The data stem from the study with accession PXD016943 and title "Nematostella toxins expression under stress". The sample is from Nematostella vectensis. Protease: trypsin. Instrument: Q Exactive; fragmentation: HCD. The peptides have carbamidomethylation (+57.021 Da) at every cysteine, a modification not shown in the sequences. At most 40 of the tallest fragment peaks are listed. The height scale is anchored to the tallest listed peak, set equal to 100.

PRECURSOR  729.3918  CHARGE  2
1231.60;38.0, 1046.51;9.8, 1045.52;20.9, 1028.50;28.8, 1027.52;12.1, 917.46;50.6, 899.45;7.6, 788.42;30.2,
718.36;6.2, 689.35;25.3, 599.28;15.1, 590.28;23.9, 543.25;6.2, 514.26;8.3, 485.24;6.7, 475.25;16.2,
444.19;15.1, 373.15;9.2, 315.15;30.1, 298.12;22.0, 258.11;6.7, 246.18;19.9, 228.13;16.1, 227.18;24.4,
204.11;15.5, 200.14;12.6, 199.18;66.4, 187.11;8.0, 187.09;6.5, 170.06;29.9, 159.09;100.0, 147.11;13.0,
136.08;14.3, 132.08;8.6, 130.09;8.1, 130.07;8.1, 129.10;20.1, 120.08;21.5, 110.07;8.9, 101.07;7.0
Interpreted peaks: [(101.07, "imm(Q)"), (129.10, "y1-H2O"), (130.09, "y1-NH3"), (147.11, "y1"), (159.09, "imm(W)"), (199.18, "a2"), (227.18, "b2"), (246.18, "y2"), (258.11, "int(QE)"), (315.15, "int(WQ)"), (444.19, "int(WQE)"), (475.25, "y4"), (514.26, "y9-H2O 2+"), (590.28, "y5"), (689.35, "y6"), (788.42, "y7"), (899.45, "y8-H2O"), (917.46, "y8"), (1028.50, "y9-NH3"), (1045.52, "y9"), (1231.60, "y10")]
First choice: IIWQEVVDNDVK, probability 99%
Modifications: none
Formula: C66H104N16O21
Monoisotopic mass: 1456.7562 Da
Precursor error: +8.8 ppm
Explained intensity: 70%
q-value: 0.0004
Source protein: Beta-hexosaminidase (NEMVEDRAFT_v1g237718, A7RET7)
Residues: 387-398
Precursor neutral mass: 1456.769 Da
Peptide ends: one end was not made by the enzyme
Order not shown by the fragments: N9-D10